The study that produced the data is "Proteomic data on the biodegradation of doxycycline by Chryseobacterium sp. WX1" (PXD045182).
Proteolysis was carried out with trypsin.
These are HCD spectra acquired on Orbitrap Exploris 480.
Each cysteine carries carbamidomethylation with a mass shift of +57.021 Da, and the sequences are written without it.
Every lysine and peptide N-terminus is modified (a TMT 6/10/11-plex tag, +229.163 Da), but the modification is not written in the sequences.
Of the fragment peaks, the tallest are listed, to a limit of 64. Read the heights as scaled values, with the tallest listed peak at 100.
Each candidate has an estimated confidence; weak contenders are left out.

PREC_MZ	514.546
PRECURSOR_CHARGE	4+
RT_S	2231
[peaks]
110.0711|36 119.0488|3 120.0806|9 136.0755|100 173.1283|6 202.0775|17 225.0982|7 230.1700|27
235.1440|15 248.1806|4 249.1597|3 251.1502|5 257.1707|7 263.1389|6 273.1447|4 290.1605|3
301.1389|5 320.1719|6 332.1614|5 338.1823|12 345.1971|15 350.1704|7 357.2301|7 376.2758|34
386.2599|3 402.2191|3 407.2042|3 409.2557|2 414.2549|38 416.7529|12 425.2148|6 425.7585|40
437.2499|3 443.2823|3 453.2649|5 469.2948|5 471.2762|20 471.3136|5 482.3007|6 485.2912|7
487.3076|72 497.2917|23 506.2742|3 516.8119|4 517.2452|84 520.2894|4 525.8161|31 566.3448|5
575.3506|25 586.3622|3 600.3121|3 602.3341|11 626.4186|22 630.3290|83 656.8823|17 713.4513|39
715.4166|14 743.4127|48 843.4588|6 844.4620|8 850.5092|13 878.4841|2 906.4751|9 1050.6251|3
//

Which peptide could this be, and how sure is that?
1. N[Deamidated]GDLLYVSIHSLHK	near certain

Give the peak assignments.
110.0711: imm(H) | 136.0755: imm(Y) | 225.0982: int HS | 230.1700: whole tag | 235.1440: int YV-CO | 251.1502: int IH | 257.1707: y2++ | 263.1389: int YV | 320.1719: int SIH-H2O | 332.1614: int YVS-H2O | 338.1823: int SIH | 345.1971: b1 | 350.1704: int YVS | 357.2301: y4++ | 376.2758: y1 | 402.2191: b2 | 416.7529: y5-H2O++ | 425.2148: int SIHS | 425.7585: y5++ | 437.2499: int VSIH | 482.3007: y6++ | 516.8119: y7-H2O++ | 517.2452: b3 | 525.8161: y7++ | 566.3448: y8-H2O++ | 575.3506: y8++ | 602.3341: a4 | 626.4186: y3 | 630.3290: b4 | 656.8823: y9++ | 713.4513: y4 | 715.4166: a5 | 743.4127: b5 | 850.5092: y5 | 878.4841: a6 | 906.4751: b6 | 1050.6251: y7

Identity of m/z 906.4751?
The m/z 906.4751 peak is b6, meaning the first 6 residues (NGDLLY), charge 1+.

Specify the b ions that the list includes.
b1, b2, b3, b4, b5 and b6.

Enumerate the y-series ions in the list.
y1, y2, y3, y4, y5, y6, y7, y8 and y9.

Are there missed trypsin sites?
Count: 0.